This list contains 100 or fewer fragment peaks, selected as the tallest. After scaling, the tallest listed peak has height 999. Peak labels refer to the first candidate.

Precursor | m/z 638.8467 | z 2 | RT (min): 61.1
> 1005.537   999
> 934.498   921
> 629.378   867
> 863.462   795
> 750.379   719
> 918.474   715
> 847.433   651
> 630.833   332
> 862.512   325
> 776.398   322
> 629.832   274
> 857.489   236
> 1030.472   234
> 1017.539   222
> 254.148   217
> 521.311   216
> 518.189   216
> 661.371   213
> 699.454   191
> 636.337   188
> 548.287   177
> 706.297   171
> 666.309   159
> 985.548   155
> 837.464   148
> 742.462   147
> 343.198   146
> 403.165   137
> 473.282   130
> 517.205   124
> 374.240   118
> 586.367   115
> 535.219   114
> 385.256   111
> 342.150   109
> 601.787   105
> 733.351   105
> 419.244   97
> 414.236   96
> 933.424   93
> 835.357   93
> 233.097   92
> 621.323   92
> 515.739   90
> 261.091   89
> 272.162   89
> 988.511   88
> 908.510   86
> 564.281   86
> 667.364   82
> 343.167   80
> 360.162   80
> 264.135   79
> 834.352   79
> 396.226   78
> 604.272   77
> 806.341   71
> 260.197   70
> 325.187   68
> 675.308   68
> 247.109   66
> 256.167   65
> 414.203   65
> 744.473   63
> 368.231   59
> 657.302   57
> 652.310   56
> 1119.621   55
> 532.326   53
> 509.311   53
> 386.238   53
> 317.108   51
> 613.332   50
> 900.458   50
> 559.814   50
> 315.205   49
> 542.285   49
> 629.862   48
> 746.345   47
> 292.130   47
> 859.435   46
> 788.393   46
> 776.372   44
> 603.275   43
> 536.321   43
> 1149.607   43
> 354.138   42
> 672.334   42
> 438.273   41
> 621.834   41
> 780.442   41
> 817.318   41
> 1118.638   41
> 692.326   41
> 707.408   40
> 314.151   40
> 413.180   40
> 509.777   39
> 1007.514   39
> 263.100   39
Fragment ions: 260.197 = y2, 374.240 = y3, 521.311 = y4, 636.337 = y5, 750.379 = y6, 863.462 = y7, 934.498 = y8, 1005.537 = y9, 559.814 = y10++, 272.162 = b3, 343.198 = b4, 414.236 = b5, 733.351 = y6-NH3, 988.511 = y9-NH3, 254.148 = b3-H2O, 325.187 = b4-H2O, 396.226 = b5-H2O, 509.311 = b6-H2O, 315.205 = a4, 386.238 = a5, 256.167 = int(IAA)
Best match: ASIAALNDFNLK
P(correct): 0.50
Alternative assignments: ASIAALNDFNIK - 0.50
Leucine and isoleucine cannot be told apart here.

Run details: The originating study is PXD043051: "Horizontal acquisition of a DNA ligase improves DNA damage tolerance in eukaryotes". Sample origin: Adineta vaga. Sample details: material: whole animal soluble protein extract. Peptides were produced with trypsin as the protease. Note that the instrument was timsTOF Pro.